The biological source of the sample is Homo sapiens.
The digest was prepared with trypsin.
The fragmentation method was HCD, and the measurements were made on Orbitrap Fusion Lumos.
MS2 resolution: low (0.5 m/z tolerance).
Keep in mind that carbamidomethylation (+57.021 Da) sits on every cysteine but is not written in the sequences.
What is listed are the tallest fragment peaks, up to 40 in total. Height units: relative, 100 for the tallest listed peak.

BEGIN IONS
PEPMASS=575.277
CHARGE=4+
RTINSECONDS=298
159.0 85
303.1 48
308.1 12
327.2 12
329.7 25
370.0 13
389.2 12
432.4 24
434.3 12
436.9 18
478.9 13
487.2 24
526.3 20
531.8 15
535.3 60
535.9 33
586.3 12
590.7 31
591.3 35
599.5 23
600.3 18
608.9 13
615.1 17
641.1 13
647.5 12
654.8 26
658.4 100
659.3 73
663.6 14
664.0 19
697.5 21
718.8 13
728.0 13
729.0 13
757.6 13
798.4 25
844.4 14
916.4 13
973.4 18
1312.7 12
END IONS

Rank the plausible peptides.
1. KRGHTASESDEQQWPEEKR [high]

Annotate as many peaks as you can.
303.1 = y2 +KR, 432.4 = y3 +E, 658.4 = y5 +PE, 329.7 = y5 2+, 844.4 = y6 +W, 370.0 = b7 2+, 434.3 = b8 2+ +E, 535.3 = b10 2+ +SD, 728.0 = b13 2+ +EQQ, 526.3 = b10-H2O 2+, 590.7 = b11-H2O 2+, 654.8 = b12-H2O 2+, 718.8 = b13-H2O 2+, 664.0 = b12 2+ or y10-H2O 2+, 159.0 = imm W